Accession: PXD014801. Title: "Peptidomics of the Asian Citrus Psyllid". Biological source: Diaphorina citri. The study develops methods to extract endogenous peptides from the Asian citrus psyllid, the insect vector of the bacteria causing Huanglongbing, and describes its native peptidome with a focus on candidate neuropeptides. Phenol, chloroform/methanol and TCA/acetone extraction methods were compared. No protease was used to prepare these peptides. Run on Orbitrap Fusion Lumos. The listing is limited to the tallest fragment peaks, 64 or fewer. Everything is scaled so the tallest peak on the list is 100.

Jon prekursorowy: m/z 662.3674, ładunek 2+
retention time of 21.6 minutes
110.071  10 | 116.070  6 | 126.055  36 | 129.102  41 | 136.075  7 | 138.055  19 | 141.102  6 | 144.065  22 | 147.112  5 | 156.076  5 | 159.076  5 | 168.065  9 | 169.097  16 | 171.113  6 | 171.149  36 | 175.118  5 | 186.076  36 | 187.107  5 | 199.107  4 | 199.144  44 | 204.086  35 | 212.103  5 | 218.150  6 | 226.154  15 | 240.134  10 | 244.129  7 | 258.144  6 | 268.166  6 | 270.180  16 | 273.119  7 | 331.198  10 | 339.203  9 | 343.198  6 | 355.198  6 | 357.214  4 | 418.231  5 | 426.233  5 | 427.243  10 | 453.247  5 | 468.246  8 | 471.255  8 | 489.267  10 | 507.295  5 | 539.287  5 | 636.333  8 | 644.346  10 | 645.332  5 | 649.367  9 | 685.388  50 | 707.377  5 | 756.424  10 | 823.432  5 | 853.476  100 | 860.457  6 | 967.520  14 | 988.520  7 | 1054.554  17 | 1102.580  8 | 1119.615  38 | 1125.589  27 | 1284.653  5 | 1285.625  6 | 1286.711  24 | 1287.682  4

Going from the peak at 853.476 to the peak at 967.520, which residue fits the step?
The match is asparagine (N): gap 114.044, residue mass 114.043.

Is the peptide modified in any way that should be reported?
None.

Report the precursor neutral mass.
1322.720 Da, found by subtracting 1.00728 from the m/z and multiplying the difference by 2.

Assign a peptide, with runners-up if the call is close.
VVASNPAPVAAEAK
ID confidence: 0.99

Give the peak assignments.
129.102 y1-H2O, 141.102 int PA-CO, 147.112 y1, 159.076 int AS, 169.097 int PA, 171.113 int VA, 171.149 a2, 199.144 b2, 212.103 int NP, 218.150 y2, 240.134 int VAS-H2O, 258.144 int VAS, 268.166 int APV, 270.180 b3, 273.119 int ASN, 339.203 b4-H2O, 343.198 y7^2, 357.214 b4, 418.231 y4, 427.243 y9^2, 453.247 b5-H2O, 468.246 int PVAAE, 471.255 b5, 489.267 y5, 507.295 int PAPVAA, 685.388 y7, 756.424 y8, 853.476 y9, 967.520 y10, 1054.554 y11, 1125.589 y12

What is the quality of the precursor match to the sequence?
The deviation from the calculated m/z of 662.3670 is +0.6 ppm.

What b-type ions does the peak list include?
b2, b3, b4 and b5.

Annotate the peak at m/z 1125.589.
What appears at m/z 1125.589 is y12, namely the last 12 residues (ASNPAPVAAEAK), charge 1+.